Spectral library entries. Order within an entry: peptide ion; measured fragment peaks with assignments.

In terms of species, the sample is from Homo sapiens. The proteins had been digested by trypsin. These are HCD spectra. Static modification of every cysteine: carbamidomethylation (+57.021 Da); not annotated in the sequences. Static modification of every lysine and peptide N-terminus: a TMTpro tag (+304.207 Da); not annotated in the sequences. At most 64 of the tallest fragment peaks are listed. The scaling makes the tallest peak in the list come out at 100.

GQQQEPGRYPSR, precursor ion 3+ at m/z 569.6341
136.075/10 [imm Y] 157.108/10 [y1-H2O] 158.092/22 [y1-NH3] 175.119/78 [y1]
186.087/8 197.103/9 212.103/9 227.838/30
227.846/22 230.170/11 232.140/8 240.098/25
254.164/8 257.124/9 [int. QQ] 269.161/10 294.156/22
299.172/7 305.214/12 [whole tag] 309.680/11 311.182/11 [int. PGR]
323.225/8 342.177/19 [y3-NH3] 359.203/26 [y3] 362.234/20 [b1]
408.211/18 [y7-NH3^2] 416.724/88 [y7^2] 429.223/7 451.320/18
457.218/8 471.866/9 474.245/9 [int. PGRY] 490.293/33 [b2]
516.888/9 522.265/34 [y4] 536.943/22 563.631/9 [precursor-H2O^3]
563.966/12 [precursor-H2O^3 13C] 618.351/17 [b3] 676.338/9 718.362/12 [y6-NH3]
718.414/7 [a4] 739.364/11 746.408/8 [b4] 752.894/9
764.866/16 766.892/9 [b11^2] 767.372/9 767.875/25
772.408/19 772.879/21 773.378/59 773.878/77
775.383/46 776.387/100 789.382/9 789.883/13
790.419/10 790.885/14 798.386/11 815.414/90 [y7-NH3]
832.439/23 [y7] 875.453/17 [b5] 944.457/20 [y8-NH3] 1072.508/19 [y9-NH3]
Confidence: high, 99%